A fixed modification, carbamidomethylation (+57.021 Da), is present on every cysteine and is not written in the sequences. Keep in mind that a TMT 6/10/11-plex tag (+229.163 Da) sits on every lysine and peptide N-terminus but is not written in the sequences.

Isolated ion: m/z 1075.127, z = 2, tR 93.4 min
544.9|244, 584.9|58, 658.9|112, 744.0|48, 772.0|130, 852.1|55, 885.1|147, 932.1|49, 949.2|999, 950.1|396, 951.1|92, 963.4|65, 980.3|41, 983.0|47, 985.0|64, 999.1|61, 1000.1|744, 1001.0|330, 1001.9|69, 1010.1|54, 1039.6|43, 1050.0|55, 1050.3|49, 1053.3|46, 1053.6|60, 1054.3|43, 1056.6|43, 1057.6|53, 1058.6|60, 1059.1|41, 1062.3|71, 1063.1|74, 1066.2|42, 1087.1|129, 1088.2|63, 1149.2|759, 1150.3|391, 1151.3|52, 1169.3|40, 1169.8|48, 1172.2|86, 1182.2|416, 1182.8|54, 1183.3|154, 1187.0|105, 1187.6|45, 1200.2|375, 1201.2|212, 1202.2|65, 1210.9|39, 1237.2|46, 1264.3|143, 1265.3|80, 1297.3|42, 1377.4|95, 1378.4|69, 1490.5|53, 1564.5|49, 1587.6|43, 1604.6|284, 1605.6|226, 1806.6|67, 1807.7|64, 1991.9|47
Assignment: LSDNLLDSIPGPLPLSLR
Match confidence: almost certain, 99%
Formula: C94[13C]4H166N23[15N]O29; Bond coverage: 10 of 17; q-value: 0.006; Source protein: Opticin (OPTC, Q9UBM4); Position in protein: 254-271; Protein's organism: Homo sapiens; Precursor neutral mass: 2148.239 Da
Peak labels: 584.9 (y5), 852.1 (y8), 949.2 (y9), 1062.3 (y10), 1149.2 (y11), 1264.3 (y12), 1377.4 (y13), 1490.5 (y14), 1604.6 (y15), 1806.6 (y17), 544.9 (b3), 658.9 (b4), 772.0 (b5), 885.1 (b6), 1000.1 (b7), 1087.1 (b8), 1200.2 (b9), 1297.3 (b10), 1564.5 (b13), 932.1 (y9-NH3), 1587.6 (y15-NH3), 1182.2 (b9-H2O), 744.0 (a5), 1172.2 (a9), 950.1 (y9+i), 1001.0 (b7+i), 1088.2 (b8+i), 1150.3 (y11+i), 1201.2 (b9+i), 1265.3 (y12+i), 1378.4 (y13+i), 1605.6 (y15+i), 1807.7 (y17+i)

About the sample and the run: This sample is of Homo sapiens origin. Sample conditions: material: lens capsule; fraction: 35% acetonitrile elution step. Enzymatic digestion was performed using trypsin. Fragment spectra were generated by CID and measured on Orbitrap Fusion. The fragment scans are low resolution (about ±0.5 m/z).